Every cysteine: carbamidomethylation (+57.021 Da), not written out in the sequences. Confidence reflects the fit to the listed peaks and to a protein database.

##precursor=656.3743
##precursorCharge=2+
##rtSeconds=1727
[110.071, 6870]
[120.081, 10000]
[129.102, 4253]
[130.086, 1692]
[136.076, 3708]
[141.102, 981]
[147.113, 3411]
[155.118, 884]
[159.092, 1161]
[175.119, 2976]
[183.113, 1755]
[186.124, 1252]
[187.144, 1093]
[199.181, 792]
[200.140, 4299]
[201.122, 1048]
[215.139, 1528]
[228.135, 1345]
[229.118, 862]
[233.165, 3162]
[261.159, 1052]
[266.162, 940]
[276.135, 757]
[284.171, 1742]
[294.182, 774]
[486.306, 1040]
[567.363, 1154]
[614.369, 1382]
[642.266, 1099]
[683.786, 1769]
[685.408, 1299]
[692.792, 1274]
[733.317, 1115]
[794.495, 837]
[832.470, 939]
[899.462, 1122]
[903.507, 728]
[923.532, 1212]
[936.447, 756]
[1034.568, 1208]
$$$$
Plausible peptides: {"LFQENLGLLHK": "99%"}
Modified residues: none
Precursor mass error: -0.5 ppm
Matched intensity: 58%
Cleavages seen: 6 of 10
Organism: Homo sapiens
Neutral mass: 1310.734 Da
Stretches of unproven order: L1-F2, N5-L6, G7-L9
Fragment ions: immonium F = 120.081, immonium H = 110.071, int NL-CO = 200.140, y1-H2O = 129.102, y1 = 147.113, a2 = 233.165, y2 = 284.171, y1-NH3 = 130.086, int NL = 228.135, y8 = 923.532, y9-NH3 = 1034.568, y5 = 567.363, b2 = 261.159, y2-H2O = 266.162, y7 = 794.495, int FQ = 276.135

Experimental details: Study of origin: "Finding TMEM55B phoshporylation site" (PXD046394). The material is from Homo sapiens. Enzyme: trypsin. How were the spectra acquired? On Orbitrap Fusion Lumos, using HCD.